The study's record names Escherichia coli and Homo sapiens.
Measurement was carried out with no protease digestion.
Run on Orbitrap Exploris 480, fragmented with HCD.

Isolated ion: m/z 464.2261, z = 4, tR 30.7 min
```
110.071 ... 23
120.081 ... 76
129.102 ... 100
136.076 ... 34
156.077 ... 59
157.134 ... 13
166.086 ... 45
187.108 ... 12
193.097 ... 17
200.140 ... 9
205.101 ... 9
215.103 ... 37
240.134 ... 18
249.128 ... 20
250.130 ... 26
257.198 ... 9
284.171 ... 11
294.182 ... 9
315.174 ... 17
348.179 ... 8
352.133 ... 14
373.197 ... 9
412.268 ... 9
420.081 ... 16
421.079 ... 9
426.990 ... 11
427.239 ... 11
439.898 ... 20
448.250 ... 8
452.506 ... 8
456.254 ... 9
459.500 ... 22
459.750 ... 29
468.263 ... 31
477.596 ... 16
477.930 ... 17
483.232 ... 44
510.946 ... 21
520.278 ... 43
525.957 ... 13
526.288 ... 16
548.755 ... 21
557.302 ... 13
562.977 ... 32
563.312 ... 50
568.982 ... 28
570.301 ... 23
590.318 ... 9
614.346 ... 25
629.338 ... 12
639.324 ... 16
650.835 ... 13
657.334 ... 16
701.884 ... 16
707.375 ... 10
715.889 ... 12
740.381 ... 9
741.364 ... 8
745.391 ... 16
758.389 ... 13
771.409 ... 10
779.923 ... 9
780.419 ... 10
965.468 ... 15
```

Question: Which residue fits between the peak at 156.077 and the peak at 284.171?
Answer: Subtraction gives 128.094, which matches the residue mass of lysine (K) (128.095).

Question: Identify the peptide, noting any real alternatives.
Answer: ALRDNSTMGYMMAKKH
Confidence: 99%

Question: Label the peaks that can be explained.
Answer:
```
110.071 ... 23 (H immonium)
120.081 ... 76 (?)
129.102 ... 100 (?)
136.076 ... 34 (Y immonium)
156.077 ... 59 (y1)
157.134 ... 13 (a2)
166.086 ... 45 (?)
187.108 ... 12 (?)
193.097 ... 17 (?)
200.140 ... 9 (?)
205.101 ... 9 (?)
215.103 ... 37 (?)
240.134 ... 18 (?)
249.128 ... 20 (?)
250.130 ... 26 (?)
257.198 ... 9 (?)
284.171 ... 11 (y2)
294.182 ... 9 (?)
315.174 ... 17 (?)
348.179 ... 8 (?)
352.133 ... 14 (internal-MGY)
373.197 ... 9 (y6^2+)
412.268 ... 9 (y3)
420.081 ... 16 (?)
421.079 ... 9 (?)
426.990 ... 11 (?)
427.239 ... 11 (?)
439.898 ... 20 (?)
448.250 ... 8 (?)
452.506 ... 8 (?)
456.254 ... 9 (b4)
459.500 ... 22 (?)
459.750 ... 29 (?)
468.263 ... 31 (?)
477.596 ... 16 (?)
477.930 ... 17 (?)
483.232 ... 44 (y8^2+)
510.946 ... 21 (?)
520.278 ... 43 (?)
525.957 ... 13 (?)
526.288 ... 16 (?)
548.755 ... 21 (y9^2+)
557.302 ... 13 (?)
562.977 ... 32 (?)
563.312 ... 50 (?)
568.982 ... 28 (?)
570.301 ... 23 (b5)
590.318 ... 9 (?)
614.346 ... 25 (y5)
629.338 ... 12 (a6)
639.324 ... 16 (b6-18)
650.835 ... 13 (?)
657.334 ... 16 (b6)
701.884 ... 16 (?)
707.375 ... 10 (?)
715.889 ... 12 (?)
740.381 ... 9 (b7-18)
741.364 ... 8 (b7-17)
745.391 ... 16 (y6)
758.389 ... 13 (b7)
771.409 ... 10 (?)
779.923 ... 9 (?)
780.419 ... 10 (?)
965.468 ... 15 (y8)
```

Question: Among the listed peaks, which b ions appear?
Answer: b4, b5, b6 and b7.

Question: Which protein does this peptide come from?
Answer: Heat shock protein HSP 90-beta (HSP90AB1, P08238, Homo sapiens), residues 610 to 625; the same sequence is also encoded elsewhere (other genes: 1).